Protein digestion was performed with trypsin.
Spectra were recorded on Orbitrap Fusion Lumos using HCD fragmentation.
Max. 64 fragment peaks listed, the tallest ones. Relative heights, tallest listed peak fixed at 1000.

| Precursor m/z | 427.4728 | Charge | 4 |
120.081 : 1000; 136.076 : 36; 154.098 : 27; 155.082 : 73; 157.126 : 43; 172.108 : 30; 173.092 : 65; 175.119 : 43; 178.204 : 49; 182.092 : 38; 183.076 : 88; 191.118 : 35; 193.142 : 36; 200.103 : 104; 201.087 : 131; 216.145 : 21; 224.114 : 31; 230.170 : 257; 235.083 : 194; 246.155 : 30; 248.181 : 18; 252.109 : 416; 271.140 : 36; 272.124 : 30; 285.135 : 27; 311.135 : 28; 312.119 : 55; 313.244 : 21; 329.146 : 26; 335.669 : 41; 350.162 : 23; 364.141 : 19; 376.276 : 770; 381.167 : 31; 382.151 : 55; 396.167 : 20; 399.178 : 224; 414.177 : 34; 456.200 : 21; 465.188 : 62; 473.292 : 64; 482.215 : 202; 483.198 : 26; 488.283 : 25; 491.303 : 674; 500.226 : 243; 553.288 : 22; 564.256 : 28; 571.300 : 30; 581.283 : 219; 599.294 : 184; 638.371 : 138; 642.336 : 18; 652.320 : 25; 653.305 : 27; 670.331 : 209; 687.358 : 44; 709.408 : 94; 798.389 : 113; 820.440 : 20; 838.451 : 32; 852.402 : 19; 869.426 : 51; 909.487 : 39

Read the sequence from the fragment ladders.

Taking the precursor at m/z 427.4728 with its charge of 4+, we get a neutral mass of 1705.862 Da.

The y-ion series, read from the C-terminus, with a start of 19.018 (water plus a proton):
y1 376.276: +357.258 = K(+229.16)
y2 491.303: +115.027 = D
y3 638.371: +147.068 = F
y4 709.408: +71.037 = A
y5 838.451: +129.043 = E
y6 909.487: +71.036 = A
End of the y ladder to MH+: 797.38 = a stretch that the mass alone does not identify

b ladder as read from the N-terminus, with a proton (1.007) as the base:
b2 252.109: +251.102 = a gap (could be H + N, in either order)
b3 399.178: +147.069 = F
b4 500.226: +101.048 = T
b5 599.294: +99.068 = V
b6 670.331: +71.037 = A
b7 798.389: +128.058 = Q
b8 869.426: +71.037 = A

Reading, N- to C-terminus: [251.102]FTVAQAEAFDK(+229.16) (unresolved stretches are given as masses).

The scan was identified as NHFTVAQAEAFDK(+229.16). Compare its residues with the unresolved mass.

251.102: NH, 251.102 by calculation
The peptide's calculated mass is 1705.863 Da.

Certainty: secure
Matched peaks:
mz,ion
120.081,immonium F
172.108,internal AQ-CO
173.092,internal AE-CO
183.076,internal AE-H2O
200.103,internal AQ
201.087,internal AE
224.114,a2
230.170,tag ion
235.083,b2-NH3
246.155,y2^2
252.109,b2
271.140,internal AQA
272.124,internal AEA
285.135,internal HF
311.135,internal QAE-H2O
329.146,internal QAE
335.669,b6^2
376.276,y1
381.167,b3-H2O
382.151,b3-NH3
399.178,b3
473.292,y2-H2O
482.215,b4-H2O
483.198,b4-NH3
491.303,y2
500.226,b4
571.300,a5
581.283,b5-H2O
599.294,b5
638.371,y3
642.336,a6
652.320,b6-H2O
653.305,b6-NH3
670.331,b6
709.408,y4
798.389,b7
820.440,y5-H2O
838.451,y5
852.402,b8-NH3
869.426,b8
909.487,y6